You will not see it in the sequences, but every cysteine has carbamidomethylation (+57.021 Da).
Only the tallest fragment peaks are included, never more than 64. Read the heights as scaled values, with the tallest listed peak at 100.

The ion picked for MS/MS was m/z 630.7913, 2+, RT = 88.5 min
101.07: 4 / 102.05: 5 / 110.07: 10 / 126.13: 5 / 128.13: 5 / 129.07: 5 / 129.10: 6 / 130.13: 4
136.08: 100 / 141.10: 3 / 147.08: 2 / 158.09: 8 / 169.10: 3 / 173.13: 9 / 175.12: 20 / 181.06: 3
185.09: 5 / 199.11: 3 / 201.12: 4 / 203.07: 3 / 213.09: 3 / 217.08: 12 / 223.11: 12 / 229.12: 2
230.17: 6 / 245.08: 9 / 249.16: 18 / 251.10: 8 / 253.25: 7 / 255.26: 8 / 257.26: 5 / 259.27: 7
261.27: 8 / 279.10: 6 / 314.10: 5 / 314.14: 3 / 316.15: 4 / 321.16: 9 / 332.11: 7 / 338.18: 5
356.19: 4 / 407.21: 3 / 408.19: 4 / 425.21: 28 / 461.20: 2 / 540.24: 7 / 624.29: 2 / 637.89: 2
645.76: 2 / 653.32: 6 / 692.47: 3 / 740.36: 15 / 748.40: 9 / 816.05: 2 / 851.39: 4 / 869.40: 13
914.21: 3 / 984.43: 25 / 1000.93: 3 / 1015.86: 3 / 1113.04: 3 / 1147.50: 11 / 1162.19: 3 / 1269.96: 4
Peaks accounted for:
E immonium 102.05
Y immonium 136.08
y1-17 158.09
SI-28 internal 173.13
y1 175.12
SI internal 201.12
DS internal 203.07
ES internal 217.08
SY-28 internal 223.11
ID internal 229.12
DE internal 245.08
a2 249.16
SY internal 251.10
YD internal 279.10
DES-18 internal 314.10
SID internal 316.15
y2-17 321.16
DES internal 332.11
y2 338.18
y3-18 407.21
y3-17 408.19
y3 425.21
y4 540.24
y5 653.32
y6 740.36
y7-18 851.39
y7 869.40
y8 984.43
y9 1147.50
Ranked matches:
* LYDESIDSYR, probability 99%
Modified residues: none; Elemental formula: C55H81N13O21; Calculated mass: 1259.5670 Da; Precursor error: +0.8 ppm; Bond coverage: 9 of 9; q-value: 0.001; Protein's organism: Mytilus galloprovincialis; Precursor neutral mass: 1259.568 Da; Stretches of unproven order: none

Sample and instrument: The sample analysed here came from Mytilus galloprovincialis. Sample conditions: run type: fraction series; material: hemocytes; tmt mix: 5 control and 5 Vibrio splendidus infected pools; fraction: high pH fraction 1. Digestion enzyme: trypsin. MS/MS acquired on LTQ Orbitrap Elite.